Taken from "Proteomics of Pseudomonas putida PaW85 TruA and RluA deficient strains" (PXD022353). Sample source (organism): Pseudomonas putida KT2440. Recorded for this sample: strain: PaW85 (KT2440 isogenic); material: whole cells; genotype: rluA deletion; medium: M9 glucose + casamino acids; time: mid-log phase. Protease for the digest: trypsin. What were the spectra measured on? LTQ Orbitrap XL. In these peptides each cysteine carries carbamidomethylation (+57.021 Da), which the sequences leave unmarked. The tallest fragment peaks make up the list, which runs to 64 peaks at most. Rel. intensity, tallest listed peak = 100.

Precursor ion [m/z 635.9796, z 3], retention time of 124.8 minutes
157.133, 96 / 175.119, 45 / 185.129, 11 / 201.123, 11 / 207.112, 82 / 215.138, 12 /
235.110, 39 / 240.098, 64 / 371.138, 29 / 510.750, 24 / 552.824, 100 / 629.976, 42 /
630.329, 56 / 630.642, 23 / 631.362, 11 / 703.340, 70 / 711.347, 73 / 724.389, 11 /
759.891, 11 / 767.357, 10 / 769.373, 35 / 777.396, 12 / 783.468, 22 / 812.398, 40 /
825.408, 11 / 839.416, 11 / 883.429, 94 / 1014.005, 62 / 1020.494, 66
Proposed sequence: QQMLSAQVHATPFYER
Probability: 0.99
Elemental formula: C84H128N24O25S
Calculated monoisotopic mass: 1904.9203 Da
Precursor mass error: -1.8 ppm
Share of listed intensity explained: 52%
Backbone bonds with an ion: 8 of 15
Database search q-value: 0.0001
Taxon: Pseudomonas putida
Observed mass: 1904.917 Da
Stretches of unproven order: S5-V8, P12-E15
Matched peaks: y1 at 175.119, internal-LS at 201.123, b2-NH3 at 240.098, b3-NH3 at 371.138, y8^2 at 510.750, precursor-H2O^3 at 629.976, y12^2 at 703.340, y5 at 711.347, y13^2 at 759.891, b7-H2O at 769.373, y6 at 812.398, y14^2 at 825.408, y7 at 883.429, y8 at 1020.494